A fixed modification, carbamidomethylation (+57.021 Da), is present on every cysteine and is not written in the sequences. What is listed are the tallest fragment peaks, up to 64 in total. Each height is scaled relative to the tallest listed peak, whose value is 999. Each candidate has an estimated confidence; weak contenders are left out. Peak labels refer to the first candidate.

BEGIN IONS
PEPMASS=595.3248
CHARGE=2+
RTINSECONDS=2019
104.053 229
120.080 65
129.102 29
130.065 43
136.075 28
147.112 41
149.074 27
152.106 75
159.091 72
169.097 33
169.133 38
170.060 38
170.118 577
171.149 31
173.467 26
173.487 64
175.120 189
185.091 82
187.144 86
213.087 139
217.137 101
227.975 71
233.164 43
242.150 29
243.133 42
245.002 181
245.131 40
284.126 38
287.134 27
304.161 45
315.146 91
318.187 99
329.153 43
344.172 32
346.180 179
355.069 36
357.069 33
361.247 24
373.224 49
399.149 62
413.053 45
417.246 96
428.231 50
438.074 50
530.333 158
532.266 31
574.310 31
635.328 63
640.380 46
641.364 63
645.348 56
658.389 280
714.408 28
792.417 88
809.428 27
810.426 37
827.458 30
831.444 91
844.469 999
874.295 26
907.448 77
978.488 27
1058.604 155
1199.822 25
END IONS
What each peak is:
175.120 y1 +R
304.161 y2 +E
417.246 y3 +L
530.333 y4 +L
658.389 y5 +Q
844.469 y6 +W
1058.604 y7 +K[hydroxyisobutyryl]
346.180 b2 +MK[hydroxyisobutyryl]
532.266 b3 +W
287.134 y2-NH3
640.380 y5-H2O
641.364 y5-NH3
329.153 b2-NH3
318.187 a2
242.150 int QL
243.133 int LE
315.146 int WQ
428.231 int WQL
104.053 M immonium
159.091 W immonium
Hits: {"MK[hydroxyisobutyryl]WQLLER": "fairly high, 90%"}
Mods: hydroxyisobutyrylation on K2 | Chemical formula: C54H88N14O14S | Monoisotopic mass: 1188.6325 Da | Precursor error: +2.1 ppm | Explained intensity: 51% | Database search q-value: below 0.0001 | Protein match: Kinesin-like protein KIF21A (Kif21a, Q9QXL2) | Protein positions: 923-930 | Taxon: Mus musculus | Neutral mass: 1188.635 Da

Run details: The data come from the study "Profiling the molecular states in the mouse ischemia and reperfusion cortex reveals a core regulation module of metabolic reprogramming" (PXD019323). This one is from Mus musculus. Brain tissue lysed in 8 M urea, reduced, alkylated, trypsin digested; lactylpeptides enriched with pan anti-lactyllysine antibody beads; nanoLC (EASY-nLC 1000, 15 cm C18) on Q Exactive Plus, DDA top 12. Protein cleavage by trypsin. Spectra were recorded on Q Exactive Plus using HCD fragmentation.